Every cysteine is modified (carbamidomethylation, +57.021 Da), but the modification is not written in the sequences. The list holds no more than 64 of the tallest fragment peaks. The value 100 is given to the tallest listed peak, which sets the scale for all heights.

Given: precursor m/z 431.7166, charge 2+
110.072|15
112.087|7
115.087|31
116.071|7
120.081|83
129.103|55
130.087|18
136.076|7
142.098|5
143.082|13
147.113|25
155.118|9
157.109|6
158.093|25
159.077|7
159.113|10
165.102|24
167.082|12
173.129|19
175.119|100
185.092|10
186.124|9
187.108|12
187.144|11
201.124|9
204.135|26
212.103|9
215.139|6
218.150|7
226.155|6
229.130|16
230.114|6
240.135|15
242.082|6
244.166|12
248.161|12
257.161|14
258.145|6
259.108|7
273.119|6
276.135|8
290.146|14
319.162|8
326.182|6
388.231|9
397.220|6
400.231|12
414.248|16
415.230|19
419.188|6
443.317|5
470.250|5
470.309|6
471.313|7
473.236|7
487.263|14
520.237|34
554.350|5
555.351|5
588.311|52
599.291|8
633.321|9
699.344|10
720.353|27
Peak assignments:
- 175.119: y1+ +R
- 290.146: y2+ +D
- 419.188: y3+ +E
- 520.237: y4+ +T
- 633.321: y5+ +L
- 720.353: y6+ +S
- 143.082: b2+ +AA
- 230.114: b3+ +S
- 157.109: y1-H2O+
- 158.093: y1-NH3+
- 273.119: y2-NH3+
- 212.103: b3-H2O+
- 115.087: a2+
- 112.087: immonium R-NH3
Candidate: AASLTEDR
Estimated confidence: secure
Modified residues: none | Precursor error: -0.7 ppm | Bonds covered: 6 of 7 | Species: Mus musculus | Neutral mass: 861.419 Da

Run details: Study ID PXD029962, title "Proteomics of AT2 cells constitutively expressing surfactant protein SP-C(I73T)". The sample material stems from Mus musculus. Sample details: strain: C57BL/6J; material: isolated lung alveolar type 2 cells; genotype: Sftpc I73T knock-in (I73T/CreERT). Digestion: trypsin. Instrument and fragmentation method: Q Exactive HF, HCD.